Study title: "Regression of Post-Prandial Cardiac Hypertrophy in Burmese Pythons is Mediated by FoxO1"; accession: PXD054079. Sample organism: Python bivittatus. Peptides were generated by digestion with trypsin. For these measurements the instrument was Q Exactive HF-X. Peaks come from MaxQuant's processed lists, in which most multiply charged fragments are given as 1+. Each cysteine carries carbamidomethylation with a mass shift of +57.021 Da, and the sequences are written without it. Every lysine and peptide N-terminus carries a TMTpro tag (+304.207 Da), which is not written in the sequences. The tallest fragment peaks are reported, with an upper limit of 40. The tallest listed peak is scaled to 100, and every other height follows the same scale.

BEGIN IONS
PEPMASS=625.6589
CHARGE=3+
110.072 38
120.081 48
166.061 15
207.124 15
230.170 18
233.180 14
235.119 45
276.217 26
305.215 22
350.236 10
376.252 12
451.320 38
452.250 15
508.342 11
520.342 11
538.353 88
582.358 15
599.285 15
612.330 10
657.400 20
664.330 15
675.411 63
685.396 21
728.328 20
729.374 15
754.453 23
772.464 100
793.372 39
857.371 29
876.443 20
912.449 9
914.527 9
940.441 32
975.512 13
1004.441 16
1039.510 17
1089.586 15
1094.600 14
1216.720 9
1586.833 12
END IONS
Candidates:
1. M(+15.99)M(+15.99)EEFVPHSK (prob. 0.99)
Formula: C70[13C]14H133N15[15N]4O24S2 | Theoretical neutral mass: 1873.9563 Da | Matched intensity: 73% | Bond coverage: 9 of 9 | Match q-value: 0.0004 | Measured neutral mass: 1873.955 Da | Stretches of unproven order: none
Fragment assignments: 110.072 = imm(H) | 120.081 = imm(F) | 207.124 = internal-PH-CO | 235.119 = internal-PH | 305.215 = whole tag | 451.320 = y1 | 452.250 = b1 | 520.342 = y2-H2O | 538.353 = y2 | 599.285 = b2 | 657.400 = y3-H2O | 664.330 = b3-CH4SO | 675.411 = y3 | 728.328 = b3 | 754.453 = y4-H2O | 772.464 = y4 | 793.372 = b4-CH4SO | 857.371 = b4 | 940.441 = b5-CH4SO | 1004.441 = b5 | 1039.510 = b6-CH4SO